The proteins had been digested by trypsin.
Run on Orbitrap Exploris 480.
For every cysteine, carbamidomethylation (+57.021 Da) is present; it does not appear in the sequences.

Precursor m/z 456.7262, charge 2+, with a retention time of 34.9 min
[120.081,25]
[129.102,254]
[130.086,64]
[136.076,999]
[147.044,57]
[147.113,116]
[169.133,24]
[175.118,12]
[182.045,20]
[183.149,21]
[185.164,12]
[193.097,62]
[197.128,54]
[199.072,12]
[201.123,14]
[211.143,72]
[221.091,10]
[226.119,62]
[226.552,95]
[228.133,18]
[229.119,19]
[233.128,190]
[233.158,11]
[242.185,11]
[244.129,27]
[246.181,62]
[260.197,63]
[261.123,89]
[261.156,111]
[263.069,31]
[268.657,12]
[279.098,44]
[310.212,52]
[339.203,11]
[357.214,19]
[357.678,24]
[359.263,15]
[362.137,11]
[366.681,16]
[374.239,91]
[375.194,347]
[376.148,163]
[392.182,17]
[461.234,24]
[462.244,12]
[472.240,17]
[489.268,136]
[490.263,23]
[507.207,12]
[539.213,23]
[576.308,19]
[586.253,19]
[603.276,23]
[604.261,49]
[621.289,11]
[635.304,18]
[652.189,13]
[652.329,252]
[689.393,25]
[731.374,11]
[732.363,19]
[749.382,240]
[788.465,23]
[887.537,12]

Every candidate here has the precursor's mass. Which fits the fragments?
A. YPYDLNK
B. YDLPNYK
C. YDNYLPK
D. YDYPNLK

A, namely YPYDLNK. Looking at matched b and y ions, we get 9 for A, 6 for B, 4 for C and 7 for D.

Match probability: 0.99
Identified fragments: 129.102 = y1-H2O; 130.086 = y1-NH3; 136.076 = immonium Y; 147.113 = y1; 201.123 = internal-DL-CO; 228.133 = internal-LN; 229.119 = internal-DL; 233.128 = a2; 244.129 = y2-NH3; 261.123 = b2; 261.156 = y2; 279.098 = internal-YD; 357.214 = y3-NH3; 366.681 = y6-NH3^2; 374.239 = y3; 375.194 = y6^2; 376.148 = internal-PYD; 392.182 = internal-YDL; 472.240 = y4-NH3; 489.268 = y4; 539.213 = b4; 603.276 = internal-PYDLN; 635.304 = y5-NH3; 652.329 = y5; 731.374 = y6-H2O; 749.382 = y6